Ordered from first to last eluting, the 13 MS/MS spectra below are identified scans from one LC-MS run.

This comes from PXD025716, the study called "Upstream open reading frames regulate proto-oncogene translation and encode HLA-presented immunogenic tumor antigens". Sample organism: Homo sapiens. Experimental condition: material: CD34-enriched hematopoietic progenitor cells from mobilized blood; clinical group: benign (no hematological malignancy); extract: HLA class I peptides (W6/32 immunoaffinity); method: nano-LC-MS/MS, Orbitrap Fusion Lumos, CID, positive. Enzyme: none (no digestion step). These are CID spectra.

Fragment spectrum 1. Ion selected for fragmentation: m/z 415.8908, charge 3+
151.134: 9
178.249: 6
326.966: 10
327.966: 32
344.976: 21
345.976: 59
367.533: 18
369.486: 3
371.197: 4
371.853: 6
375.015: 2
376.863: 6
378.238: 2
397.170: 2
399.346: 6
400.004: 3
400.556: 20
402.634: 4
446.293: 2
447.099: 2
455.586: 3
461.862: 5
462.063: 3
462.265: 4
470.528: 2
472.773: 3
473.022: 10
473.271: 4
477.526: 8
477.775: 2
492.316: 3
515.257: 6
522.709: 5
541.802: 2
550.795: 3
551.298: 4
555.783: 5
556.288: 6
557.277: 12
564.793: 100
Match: YLRSHKDEVV
Confidence: probable
Modified residues: none; Calculated monoisotopic mass: 1244.6513 Da; Organism: Homo sapiens; Order taken from the database: L2-E8
Fragment annotation: b9^2+ (564.793), b8^2+ (515.257), b9-NH3^2+ (556.288), b9-H2O^2+ (555.783), y9^2+ (541.802)

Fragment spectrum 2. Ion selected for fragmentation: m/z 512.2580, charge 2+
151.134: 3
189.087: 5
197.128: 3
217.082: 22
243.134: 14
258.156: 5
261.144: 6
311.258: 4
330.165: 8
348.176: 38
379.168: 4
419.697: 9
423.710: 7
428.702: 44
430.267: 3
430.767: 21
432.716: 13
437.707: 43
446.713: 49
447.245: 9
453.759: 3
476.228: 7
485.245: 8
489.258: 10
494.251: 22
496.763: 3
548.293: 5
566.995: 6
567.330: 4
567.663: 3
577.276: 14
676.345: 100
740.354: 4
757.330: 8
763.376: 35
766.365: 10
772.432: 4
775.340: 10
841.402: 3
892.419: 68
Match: TRMSTVSEL
Confidence: probable
Modified residues: none; Calculated monoisotopic mass: 1022.5066 Da; Organism: Homo sapiens; Order taken from the database: T1-R2, M3-S4
Fragment annotation: b6 (676.345), b8 (892.419), b8^2+ (446.713), b8-H2O^2+ (437.707), y3 (348.176), b7 (763.376), internal SE (217.082), y2-H2O (243.134), b5 (577.276), y7 (766.365), y4 (447.245), y3-H2O (330.165), b4 (476.228), y2 (261.144), b2 (258.156), internal ST (189.087), y5 (548.293)

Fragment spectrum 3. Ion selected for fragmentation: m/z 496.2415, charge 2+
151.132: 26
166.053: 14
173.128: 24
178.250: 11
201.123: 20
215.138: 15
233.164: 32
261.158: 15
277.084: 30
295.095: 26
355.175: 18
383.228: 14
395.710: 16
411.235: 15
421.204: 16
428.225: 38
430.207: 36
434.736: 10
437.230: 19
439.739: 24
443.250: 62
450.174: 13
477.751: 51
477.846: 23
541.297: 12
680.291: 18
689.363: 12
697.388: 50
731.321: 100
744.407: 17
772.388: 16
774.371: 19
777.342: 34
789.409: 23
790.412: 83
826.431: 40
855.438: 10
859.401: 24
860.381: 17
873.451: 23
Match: TPITQGVEM(+15.99)
Confidence: confident
Modified residues: oxidation on M9; Calculated monoisotopic mass: 990.4692 Da; Organism: Homo sapiens; Order taken from the database: T1-I3, T4-Q5, G6-V7
Fragment annotation: b7 (697.388), b8 (826.431), y2-H2O (277.084), y2 (295.095), y6 (680.291), y1 (166.053), b5 (541.297)

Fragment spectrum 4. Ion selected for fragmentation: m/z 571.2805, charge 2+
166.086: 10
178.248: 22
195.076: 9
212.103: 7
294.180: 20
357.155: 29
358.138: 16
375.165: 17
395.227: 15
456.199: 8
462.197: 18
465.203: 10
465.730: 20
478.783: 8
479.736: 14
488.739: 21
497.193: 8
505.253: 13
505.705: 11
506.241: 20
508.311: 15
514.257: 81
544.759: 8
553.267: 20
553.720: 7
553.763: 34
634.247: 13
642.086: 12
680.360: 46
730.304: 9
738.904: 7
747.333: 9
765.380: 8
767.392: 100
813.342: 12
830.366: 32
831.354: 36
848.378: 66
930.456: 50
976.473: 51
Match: NPYSGDLTKF
Confidence: confident
Modified residues: none; Calculated monoisotopic mass: 1140.5451 Da; Organism: Homo sapiens; Order taken from the database: G5-D6
Fragment annotation: y7 (767.392), y9^2+ (514.257), b8 (848.378), b9 (976.473), y8 (930.456), y6 (680.360), b8-NH3 (831.354), b8-H2O (830.366), b3-H2O (357.155), b9^2+ (488.739), y2 (294.180), y8^2+ (465.730), b4 (462.197), b3 (375.165), b3-NH3 (358.138), y4 (508.311), y3 (395.227), b9-H2O^2+ (479.736), y9-H2O^2+ (505.253), b6 (634.247), y1 (166.086), b2-NH3 (195.076), b7 (747.333), b7-NH3 (730.304), b2 (212.103)

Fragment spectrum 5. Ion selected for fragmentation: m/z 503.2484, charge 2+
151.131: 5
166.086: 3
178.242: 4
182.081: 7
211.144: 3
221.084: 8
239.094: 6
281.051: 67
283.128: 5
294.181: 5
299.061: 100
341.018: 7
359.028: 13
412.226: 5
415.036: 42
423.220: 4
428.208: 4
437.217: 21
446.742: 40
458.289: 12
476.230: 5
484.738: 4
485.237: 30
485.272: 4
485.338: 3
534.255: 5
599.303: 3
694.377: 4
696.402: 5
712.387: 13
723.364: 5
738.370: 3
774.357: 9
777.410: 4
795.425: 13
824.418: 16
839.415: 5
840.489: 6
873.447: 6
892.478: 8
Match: QPDLPATTY
Confidence: probable
Modified residues: none; Calculated monoisotopic mass: 1004.4815 Da; Organism: Homo sapiens; Order taken from the database: Q1-T7
Fragment annotation: b8 (824.418), y1 (182.081), b5-NH3 (534.255), b7 (723.364), y2 (283.128)

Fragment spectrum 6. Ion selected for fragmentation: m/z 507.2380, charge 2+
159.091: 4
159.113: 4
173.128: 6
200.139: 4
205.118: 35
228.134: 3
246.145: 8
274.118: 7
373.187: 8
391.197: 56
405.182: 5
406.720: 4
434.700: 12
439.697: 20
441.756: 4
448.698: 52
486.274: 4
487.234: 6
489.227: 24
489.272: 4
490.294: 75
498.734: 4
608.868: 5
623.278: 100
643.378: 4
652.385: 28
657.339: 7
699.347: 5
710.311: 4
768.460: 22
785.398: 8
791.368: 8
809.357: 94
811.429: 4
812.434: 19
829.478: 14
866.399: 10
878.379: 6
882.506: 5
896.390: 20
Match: AHDDAIWSV
Confidence: probable
Modified residues: none; Calculated monoisotopic mass: 1012.4614 Da; Organism: Homo sapiens; Order taken from the database: A1-I6
Fragment annotation: b6 (623.278), b7 (809.357), y3 (391.197), b8^2+ (448.698), y2 (205.118), b8 (896.390), b8-H2O^2+ (439.697), y3-H2O (373.187), internal WS (274.118), b8-H2O (878.379), b7^2+ (405.182), y4-H2O (486.274), immonium W (159.091)

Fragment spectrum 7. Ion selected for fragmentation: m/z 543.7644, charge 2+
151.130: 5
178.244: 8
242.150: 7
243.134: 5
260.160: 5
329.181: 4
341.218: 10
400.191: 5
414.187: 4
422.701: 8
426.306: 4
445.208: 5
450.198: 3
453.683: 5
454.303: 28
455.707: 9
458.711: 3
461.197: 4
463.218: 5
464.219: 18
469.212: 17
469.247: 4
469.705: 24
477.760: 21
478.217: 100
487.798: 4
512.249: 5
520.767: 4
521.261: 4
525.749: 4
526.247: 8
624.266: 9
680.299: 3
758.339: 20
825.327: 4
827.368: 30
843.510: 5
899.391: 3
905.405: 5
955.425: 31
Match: GLQDHEFQI
Confidence: confident
Modified residues: none; Calculated monoisotopic mass: 1085.5142 Da; Organism: Homo sapiens; Order taken from the database: G1-L2, Q3-E6
Fragment annotation: b8^2+ (478.217), b8 (955.425), b7 (827.368), b8-NH3^2+ (469.705), b8-H2O^2+ (469.212), y2-H2O (242.150), y2-NH3 (243.134), y2 (260.160), b7^2+ (414.187), b6 (680.299), y7-NH3^2+ (450.198), y7-NH3 (899.391), y7^2+ (458.711)

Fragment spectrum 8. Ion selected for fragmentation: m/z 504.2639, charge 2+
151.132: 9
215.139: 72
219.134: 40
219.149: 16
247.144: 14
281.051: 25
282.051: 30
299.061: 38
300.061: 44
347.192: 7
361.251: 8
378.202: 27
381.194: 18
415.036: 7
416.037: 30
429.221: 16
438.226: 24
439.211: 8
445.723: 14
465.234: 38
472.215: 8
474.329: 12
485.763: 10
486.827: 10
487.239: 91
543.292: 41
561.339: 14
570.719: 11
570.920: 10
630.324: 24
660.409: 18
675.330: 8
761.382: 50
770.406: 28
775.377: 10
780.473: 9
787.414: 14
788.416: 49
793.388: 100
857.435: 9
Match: FVPAQSYPV
Confidence: confident
Modified residues: none; Calculated monoisotopic mass: 1006.5124 Da; Organism: Homo sapiens; Order taken from the database: F1-V2, P3-Q5, P8-V9
Fragment annotation: b7 (793.388), y2 (215.139), y7 (761.382), b5 (543.292), y4 (465.234), y3 (378.202), b6 (630.324), a2 (219.149), b2 (247.144), b7-H2O (775.377)

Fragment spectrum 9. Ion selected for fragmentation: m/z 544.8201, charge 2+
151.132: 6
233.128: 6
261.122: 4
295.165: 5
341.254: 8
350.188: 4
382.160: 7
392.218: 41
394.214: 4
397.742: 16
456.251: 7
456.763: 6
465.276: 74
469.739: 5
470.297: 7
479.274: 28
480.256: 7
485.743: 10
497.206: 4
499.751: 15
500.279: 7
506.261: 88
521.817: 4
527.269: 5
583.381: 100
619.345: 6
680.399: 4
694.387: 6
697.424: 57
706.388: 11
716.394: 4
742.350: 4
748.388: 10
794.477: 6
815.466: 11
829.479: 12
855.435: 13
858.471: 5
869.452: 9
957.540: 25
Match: KVIEINPYL
Confidence: confident
Modified residues: none; Calculated monoisotopic mass: 1087.6277 Da; Order taken from the database: K1-I3
Fragment annotation: b5 (583.381), y4 (506.261), b6 (697.424), y3 (392.218), b8^2+ (479.274), b8 (957.540), b7^2+ (397.742), y6 (748.388), b3 (341.254), b4 (470.297), b7 (794.477), internal PY-CO (233.128), y5 (619.345), y2 (295.165), internal PY (261.122), b6-NH3 (680.399)

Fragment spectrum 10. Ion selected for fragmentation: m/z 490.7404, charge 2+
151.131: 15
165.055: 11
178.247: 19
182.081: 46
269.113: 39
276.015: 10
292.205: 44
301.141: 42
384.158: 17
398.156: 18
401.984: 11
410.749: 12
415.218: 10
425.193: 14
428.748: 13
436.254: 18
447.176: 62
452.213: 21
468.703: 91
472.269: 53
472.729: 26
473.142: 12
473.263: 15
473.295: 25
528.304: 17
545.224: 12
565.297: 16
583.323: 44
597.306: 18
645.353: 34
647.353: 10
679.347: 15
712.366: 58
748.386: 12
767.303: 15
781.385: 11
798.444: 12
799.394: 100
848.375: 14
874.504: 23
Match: LPGPAFESY
Confidence: probable
Modified residues: none; Calculated monoisotopic mass: 979.4651 Da; Organism: Homo sapiens; Order taken from the database: L1-A5
Fragment annotation: b8 (799.394), b7 (712.366), y1 (182.081), b6 (583.323), y2 (269.113), y3 (398.156), b5 (436.254), y4 (545.224), b8-H2O (781.385)

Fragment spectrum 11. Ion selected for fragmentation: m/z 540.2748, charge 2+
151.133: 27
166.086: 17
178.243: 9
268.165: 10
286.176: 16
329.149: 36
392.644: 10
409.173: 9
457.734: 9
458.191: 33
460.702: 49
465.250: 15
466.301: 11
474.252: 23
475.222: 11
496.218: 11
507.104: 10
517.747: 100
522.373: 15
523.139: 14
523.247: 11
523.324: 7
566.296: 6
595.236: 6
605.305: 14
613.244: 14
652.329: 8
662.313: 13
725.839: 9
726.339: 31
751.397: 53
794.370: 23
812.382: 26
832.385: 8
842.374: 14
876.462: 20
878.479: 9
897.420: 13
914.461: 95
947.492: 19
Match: APVPTGEVYF
Confidence: probable
Modified residues: none; Calculated monoisotopic mass: 1078.5335 Da; Organism: Homo sapiens; Order taken from the database: A1-V3, P4-E7
Fragment annotation: b9 (914.461), b8 (751.397), y2 (329.149), y7 (812.382), y7-H2O (794.370), y1 (166.086), b3 (268.165), b7 (652.329)

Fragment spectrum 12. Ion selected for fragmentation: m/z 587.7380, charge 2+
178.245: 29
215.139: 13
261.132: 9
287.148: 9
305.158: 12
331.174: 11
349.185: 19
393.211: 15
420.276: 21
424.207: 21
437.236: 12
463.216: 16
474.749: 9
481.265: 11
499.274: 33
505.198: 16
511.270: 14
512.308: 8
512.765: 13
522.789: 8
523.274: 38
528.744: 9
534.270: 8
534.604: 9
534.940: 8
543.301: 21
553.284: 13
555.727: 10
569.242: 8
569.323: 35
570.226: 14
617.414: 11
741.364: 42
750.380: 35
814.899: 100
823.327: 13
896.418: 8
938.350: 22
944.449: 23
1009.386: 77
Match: YPDENGFDAF
Confidence: probable
Modified residues: none; Calculated monoisotopic mass: 1173.4615 Da; Organism: Homo sapiens; Order taken from the database: Y1-E4, N5-F7
Fragment annotation: b9 (1009.386), b8 (938.350), b4 (505.198), b7 (823.327)

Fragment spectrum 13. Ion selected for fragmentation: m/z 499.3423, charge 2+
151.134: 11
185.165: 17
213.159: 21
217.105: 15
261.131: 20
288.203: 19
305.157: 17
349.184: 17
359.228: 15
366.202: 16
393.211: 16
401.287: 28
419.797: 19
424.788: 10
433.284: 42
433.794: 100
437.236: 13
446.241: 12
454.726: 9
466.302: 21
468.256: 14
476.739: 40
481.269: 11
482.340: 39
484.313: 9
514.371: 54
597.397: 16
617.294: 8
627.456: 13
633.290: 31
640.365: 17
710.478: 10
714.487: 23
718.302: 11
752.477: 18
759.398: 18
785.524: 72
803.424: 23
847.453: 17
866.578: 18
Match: VLASLIIRL
Confidence: confident
Modified residues: none; Calculated monoisotopic mass: 996.6696 Da; Organism: Homo sapiens; Order taken from the database: V1-L2
Fragment annotation: b8^2+ (433.794), y7 (785.524), y4 (514.371), y3 (401.287), y6 (714.487), b2 (213.159), b5-H2O (466.302), y2 (288.203), b8 (866.578), a2 (185.165), b6 (597.397), y5 (627.456), b7 (710.478), b8-H2O^2+ (424.788), b5 (484.313)